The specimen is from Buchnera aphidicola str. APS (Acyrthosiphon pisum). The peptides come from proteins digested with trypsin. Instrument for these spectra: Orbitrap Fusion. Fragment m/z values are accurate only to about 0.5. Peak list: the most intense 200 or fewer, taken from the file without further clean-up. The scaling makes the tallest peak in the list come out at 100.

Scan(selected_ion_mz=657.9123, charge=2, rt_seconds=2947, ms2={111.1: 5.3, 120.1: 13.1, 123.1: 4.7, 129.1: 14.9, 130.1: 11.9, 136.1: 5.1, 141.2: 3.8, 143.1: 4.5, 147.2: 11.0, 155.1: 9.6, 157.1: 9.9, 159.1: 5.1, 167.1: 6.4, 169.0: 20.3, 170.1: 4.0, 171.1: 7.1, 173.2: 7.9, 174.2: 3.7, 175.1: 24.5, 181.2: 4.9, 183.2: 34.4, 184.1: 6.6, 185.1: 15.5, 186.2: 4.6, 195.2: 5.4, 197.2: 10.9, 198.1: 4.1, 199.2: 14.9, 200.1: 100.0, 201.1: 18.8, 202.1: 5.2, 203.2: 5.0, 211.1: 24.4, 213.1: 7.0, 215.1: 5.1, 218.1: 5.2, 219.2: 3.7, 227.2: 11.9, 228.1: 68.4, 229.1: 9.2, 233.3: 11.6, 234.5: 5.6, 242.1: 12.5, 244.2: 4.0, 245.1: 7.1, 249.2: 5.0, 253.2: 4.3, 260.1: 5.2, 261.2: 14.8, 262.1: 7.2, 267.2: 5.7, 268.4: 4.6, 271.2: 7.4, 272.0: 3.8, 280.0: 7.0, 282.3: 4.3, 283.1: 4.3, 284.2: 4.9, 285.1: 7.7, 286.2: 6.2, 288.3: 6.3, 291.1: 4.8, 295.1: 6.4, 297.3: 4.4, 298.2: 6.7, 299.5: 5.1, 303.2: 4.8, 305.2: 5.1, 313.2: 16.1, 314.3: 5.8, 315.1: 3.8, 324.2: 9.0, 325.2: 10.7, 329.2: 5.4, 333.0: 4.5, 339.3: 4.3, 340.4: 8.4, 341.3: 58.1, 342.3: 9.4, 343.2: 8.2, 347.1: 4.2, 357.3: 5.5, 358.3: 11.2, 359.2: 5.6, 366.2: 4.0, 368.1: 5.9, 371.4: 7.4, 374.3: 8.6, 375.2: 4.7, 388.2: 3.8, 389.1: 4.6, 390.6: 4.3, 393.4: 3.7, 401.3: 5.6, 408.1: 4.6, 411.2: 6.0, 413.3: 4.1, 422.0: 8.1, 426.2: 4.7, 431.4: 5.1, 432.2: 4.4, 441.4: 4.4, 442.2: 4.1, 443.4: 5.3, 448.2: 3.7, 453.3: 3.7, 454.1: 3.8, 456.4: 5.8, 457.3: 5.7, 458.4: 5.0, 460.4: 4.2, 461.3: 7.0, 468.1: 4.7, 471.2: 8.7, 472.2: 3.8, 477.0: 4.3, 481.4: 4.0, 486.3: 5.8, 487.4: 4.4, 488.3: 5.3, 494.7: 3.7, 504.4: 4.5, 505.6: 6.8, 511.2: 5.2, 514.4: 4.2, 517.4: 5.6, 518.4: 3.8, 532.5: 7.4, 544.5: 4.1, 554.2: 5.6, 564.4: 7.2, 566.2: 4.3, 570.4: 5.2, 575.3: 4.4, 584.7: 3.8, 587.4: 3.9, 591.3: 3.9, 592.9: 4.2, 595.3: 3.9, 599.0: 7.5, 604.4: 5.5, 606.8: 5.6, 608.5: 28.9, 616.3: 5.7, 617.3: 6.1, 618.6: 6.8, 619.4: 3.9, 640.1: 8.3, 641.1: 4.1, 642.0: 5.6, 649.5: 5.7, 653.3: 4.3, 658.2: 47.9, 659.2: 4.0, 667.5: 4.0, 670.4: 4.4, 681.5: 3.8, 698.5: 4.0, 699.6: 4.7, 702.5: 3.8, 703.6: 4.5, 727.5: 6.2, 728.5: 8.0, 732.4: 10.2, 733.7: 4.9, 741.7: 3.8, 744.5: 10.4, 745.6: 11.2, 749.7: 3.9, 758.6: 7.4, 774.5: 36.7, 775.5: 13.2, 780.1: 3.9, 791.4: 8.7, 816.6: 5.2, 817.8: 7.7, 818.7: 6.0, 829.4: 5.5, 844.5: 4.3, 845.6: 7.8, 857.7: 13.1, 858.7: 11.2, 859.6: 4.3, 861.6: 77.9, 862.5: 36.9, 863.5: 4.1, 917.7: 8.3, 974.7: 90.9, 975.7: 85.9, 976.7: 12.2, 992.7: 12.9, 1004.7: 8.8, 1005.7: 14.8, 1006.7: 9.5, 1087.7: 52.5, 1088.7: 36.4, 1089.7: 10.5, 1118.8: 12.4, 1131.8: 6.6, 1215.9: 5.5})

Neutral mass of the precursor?
With 1.00728 as the proton mass, (m/z − 1.00728) × 2 = 1313.810 Da.

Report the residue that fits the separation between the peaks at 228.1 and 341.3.
Measured gap 113.2 versus residue mass 113.1: a match to leucine or isoleucine (L/I).

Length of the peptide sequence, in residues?
Residue count: 11.

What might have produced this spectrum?
1) NLIISPIYILR | 99%

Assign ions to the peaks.
175.1 [y1] | 288.3 [y2] | 401.3 [y3] | 564.4 [y4] | 774.5 [y6] | 861.6 [y7] | 974.7 [y8] | 1087.7 [y9] | 228.1 [b2] | 341.3 [b3] | 157.1 [y1-H2O] | 211.1 [b2-NH3] | 324.2 [b3-NH3] | 200.1 [a2] | 313.2 [a3] | 136.1 [imm Y] | 775.5 [y6 iso1] | 862.5 [y7 iso1] | 1088.7 [y9 iso1]

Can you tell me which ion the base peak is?
For m/z 200.1, the assignment is a2: the first 2 residues (NL), charge 1+, minus CO.

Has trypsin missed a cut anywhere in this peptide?
None were missed.

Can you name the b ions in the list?
b2 and b3.

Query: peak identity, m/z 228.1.
Peak m/z 228.1 -> b2: the first 2 residues (NL), charge 1+.